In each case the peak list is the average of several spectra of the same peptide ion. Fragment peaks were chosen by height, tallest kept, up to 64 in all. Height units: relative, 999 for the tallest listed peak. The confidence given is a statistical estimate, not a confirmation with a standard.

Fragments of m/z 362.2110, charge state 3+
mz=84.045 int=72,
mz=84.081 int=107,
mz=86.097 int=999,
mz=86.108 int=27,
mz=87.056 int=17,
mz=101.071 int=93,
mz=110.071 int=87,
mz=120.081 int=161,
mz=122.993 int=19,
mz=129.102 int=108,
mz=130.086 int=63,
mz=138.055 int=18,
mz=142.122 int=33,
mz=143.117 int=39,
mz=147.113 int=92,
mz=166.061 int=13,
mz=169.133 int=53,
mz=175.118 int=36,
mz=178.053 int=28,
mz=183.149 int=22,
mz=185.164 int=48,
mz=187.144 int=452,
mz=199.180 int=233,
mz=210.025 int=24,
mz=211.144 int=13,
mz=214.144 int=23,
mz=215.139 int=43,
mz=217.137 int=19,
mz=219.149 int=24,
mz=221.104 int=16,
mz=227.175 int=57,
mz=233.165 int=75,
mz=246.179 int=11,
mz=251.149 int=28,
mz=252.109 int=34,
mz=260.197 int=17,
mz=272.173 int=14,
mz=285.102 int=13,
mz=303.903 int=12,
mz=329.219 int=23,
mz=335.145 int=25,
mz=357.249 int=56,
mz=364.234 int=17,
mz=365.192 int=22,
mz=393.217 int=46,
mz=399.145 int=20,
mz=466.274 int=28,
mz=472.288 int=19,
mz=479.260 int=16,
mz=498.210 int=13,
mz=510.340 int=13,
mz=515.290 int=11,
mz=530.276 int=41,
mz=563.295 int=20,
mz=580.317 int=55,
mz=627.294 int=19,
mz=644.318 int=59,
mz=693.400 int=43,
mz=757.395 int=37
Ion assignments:
147.113 → y1
246.179 → y2
393.217 → y3
530.276 → y4
644.318 → y5
757.395 → y6
215.139 → b2
129.102 → y1-H2O
130.086 → y1-NH3
329.219 → y3-CH4SO
466.274 → y4-CH4SO
580.317 → y5-CH4SO
627.294 → y5-NH3
693.400 → y6-CH4SO
187.144 → a2
199.180 → LL-CO internal
227.175 → LL internal
252.109 → NH internal
285.102 → HM(+15.99) internal
365.192 → LNH internal
399.145 → NHM(+15.99) internal
498.210 → NHM(+15.99)V internal
84.081 → K-NH3 immonium
86.097 → L/I immonium
87.056 → N immonium
110.071 → H immonium
Suggested sequence: TLLLNHM(+15.99)VK
ID confidence: very high, 99%
Competing matches: none close
Modified residues: oxidation on M7 | Elemental formula: C48H85N13O13S | Calculated mass: 1083.6111 Da | Cleavages seen: 7 of 8 | Protein match: Transforming growth factor-beta-induced protein ig-h3 (Tgfbi, P82198) | Location: 433-441 | Taxon: Mus musculus

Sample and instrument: The sample was obtained from Mus musculus. Dissociation method: HCD.